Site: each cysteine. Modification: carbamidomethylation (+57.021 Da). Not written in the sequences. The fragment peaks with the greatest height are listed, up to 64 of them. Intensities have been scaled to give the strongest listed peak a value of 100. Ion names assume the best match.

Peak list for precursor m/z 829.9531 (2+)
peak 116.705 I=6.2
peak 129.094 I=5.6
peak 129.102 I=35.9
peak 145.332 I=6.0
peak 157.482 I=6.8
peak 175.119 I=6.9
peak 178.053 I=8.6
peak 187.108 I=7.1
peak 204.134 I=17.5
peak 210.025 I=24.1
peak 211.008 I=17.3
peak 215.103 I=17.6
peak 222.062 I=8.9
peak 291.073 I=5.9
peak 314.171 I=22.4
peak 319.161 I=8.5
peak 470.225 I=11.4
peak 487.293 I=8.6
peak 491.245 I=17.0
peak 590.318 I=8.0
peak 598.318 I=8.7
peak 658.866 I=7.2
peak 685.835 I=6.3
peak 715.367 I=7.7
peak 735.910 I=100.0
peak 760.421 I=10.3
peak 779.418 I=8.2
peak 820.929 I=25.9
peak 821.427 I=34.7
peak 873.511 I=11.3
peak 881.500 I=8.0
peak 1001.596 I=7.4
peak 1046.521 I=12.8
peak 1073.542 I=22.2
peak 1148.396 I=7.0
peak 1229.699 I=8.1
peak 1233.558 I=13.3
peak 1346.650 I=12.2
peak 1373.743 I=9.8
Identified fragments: 204.134 [y2+ +GK]; 319.161 [y3+ +D]; 491.245 [y5+ +TA]; 590.318 [y6+ +V]; 760.421 [y8+ +AV]; 873.511 [y9+ +I]; 1001.596 [y10+ +K]; 1229.699 [y12+ +LD]; 658.866 [y13++ +S]; 1373.743 [y14+ +G]; 735.910 [y15++ +P]; 779.418 [y16++ +S]; 129.102 [y1-H2O+]; 187.108 [y2-NH3+]; 821.427 [p-NH3++]; 470.225 [internal-PGSLD]; 598.318 [internal-PGSLDK]
Proposed peptide: TSPGSLDKIAVVTADGK
Posterior probability: 0.99
Theoretical neutral mass: 1657.8887 Da
Mass error: +1.8 ppm
Matched intensity: 54%
Backbone bonds with an ion: 12 of 16
Protein: Ribosome-recycling factor, mitochondrial (MRRF, Q96E11)
Position in protein: 111-127
Species: Homo sapiens
Measured neutral mass: 1657.892 Da

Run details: The study's record names Homo sapiens and Mus musculus. The digest was prepared with trypsin. Spectra were acquired on Q Exactive.